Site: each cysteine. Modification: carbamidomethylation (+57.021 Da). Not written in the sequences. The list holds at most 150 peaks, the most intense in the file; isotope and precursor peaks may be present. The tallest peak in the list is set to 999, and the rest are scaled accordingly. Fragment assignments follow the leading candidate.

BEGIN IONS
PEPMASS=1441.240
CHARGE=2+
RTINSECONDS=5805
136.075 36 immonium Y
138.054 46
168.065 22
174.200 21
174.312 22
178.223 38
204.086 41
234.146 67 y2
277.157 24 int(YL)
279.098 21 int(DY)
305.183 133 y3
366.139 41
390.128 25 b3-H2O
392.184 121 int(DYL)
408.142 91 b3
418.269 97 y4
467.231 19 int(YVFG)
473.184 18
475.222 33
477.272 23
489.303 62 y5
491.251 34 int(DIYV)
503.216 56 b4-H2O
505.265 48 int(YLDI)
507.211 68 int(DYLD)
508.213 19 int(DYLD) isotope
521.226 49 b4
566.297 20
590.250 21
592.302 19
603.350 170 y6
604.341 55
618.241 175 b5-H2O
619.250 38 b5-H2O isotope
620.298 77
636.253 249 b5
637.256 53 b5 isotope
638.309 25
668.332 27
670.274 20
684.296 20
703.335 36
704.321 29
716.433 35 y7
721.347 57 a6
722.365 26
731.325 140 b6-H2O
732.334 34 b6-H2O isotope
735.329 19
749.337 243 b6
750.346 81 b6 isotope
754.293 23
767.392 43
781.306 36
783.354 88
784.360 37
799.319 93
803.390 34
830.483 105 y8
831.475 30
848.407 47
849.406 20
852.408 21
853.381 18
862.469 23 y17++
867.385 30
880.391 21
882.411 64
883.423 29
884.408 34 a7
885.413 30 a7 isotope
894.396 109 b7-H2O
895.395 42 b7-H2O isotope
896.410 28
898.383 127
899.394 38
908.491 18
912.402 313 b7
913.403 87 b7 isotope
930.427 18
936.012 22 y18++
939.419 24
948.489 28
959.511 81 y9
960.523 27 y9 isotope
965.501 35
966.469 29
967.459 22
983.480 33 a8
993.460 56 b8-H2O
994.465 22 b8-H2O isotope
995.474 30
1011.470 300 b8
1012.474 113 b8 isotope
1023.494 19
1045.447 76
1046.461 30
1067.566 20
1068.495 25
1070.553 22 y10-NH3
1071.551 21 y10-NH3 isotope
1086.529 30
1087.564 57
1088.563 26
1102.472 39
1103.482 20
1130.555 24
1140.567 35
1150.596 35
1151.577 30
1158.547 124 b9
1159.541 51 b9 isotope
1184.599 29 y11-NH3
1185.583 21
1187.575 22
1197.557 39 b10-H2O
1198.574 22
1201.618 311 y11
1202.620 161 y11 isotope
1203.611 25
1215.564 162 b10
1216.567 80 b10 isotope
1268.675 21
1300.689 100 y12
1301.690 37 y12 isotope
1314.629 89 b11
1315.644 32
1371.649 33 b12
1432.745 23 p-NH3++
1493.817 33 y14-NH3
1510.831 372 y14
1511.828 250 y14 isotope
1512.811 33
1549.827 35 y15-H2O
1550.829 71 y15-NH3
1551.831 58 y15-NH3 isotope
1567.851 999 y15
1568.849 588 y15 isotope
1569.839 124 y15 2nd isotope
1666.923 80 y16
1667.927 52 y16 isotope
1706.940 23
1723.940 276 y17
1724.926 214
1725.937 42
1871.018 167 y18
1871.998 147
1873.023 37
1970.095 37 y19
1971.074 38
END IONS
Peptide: EDYLDIYVFGVGPLVNQENINALASK
Confidence: 99%
Explained intensity: 74%
Bonds covered: 20 of 25
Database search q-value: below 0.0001
Measured neutral mass: 2880.465 Da
Order not fixed by the main ion series: E1-Y3, P13-L14, N16-Q17, S25-K26

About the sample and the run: Peptides were produced with trypsin as the protease. Fragment spectra were generated by HCD and measured on Orbitrap Fusion Lumos.